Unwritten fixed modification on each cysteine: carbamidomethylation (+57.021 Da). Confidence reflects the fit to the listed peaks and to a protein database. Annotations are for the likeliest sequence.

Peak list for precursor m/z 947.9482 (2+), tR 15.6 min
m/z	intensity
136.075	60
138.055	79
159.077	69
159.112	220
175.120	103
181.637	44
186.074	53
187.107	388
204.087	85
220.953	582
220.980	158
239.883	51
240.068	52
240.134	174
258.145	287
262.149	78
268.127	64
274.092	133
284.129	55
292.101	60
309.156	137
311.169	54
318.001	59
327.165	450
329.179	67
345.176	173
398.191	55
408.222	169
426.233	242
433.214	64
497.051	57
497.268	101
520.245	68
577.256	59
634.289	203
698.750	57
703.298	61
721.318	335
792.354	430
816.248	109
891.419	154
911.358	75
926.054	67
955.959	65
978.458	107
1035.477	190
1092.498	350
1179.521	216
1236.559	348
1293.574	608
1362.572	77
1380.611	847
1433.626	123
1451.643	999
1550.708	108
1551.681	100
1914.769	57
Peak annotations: 175.120 = y1 +R, 262.149 = y2 +S, 433.214 = y4 +GN, 520.245 = y5 +S, 634.289 = y7 +GG, 721.318 = y8 +S, 792.354 = y9 +A, 891.419 = y10 +V, 978.458 = y11 +S, 1035.477 = y12 +G, 1092.498 = y13 +G, 1179.521 = y14 +S, 1550.708 = y19, 187.107 = b2 +SV, 258.145 = b3 +A, 345.176 = b4 +S, 240.134 = b3-18, 327.165 = b4-18, 159.112 = a2, 159.077 = int. AS
Call: SVASGGSVASGGSVASGGSGNSR
P(correct): 99%
Mods: none
Precursor error: +2.2 ppm
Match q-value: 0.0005
Precursor neutral mass: 1893.882 Da
Stretches of unproven order: S1-V2, G5-A9, G20-N21

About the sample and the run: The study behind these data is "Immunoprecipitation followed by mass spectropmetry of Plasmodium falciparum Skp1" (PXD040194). Organism of origin: Plasmodium falciparum 3D7. Cleaved with trypsin. Setup: Q Exactive HF, HCD.